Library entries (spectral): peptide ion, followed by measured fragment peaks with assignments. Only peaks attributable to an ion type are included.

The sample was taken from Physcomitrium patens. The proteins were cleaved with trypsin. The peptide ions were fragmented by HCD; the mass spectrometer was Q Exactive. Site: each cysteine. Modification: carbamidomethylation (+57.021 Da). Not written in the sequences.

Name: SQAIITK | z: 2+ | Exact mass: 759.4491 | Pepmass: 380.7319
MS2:
129.10 61 y1-H2O, 130.09 24 y1-NH3, 147.11 52 y1, 157.13 12 int. AI-CO, 185.13 28 int. AI, 187.14 9 int. IT-CO, 188.10 5 a2, 198.09 6 b2-H2O,
199.07 13 b2-NH3, 215.14 12 int. IT, 216.10 73 b2, 230.15 20 y2-H2O, 248.16 100 y2, 270.11 6 b3-NH3, 287.13 17 b3, 298.21 11 int. AII,
328.21 14 y6-H2O^2, 343.23 5 y3-H2O, 361.24 38 y3, 372.22 9 precursor-NH3^2, 399.26 8 int. AIIT, 400.22 8 b4, 474.33 19 y4, 545.37 87 y5,
656.40 30 y6-NH3
Confidence: 99%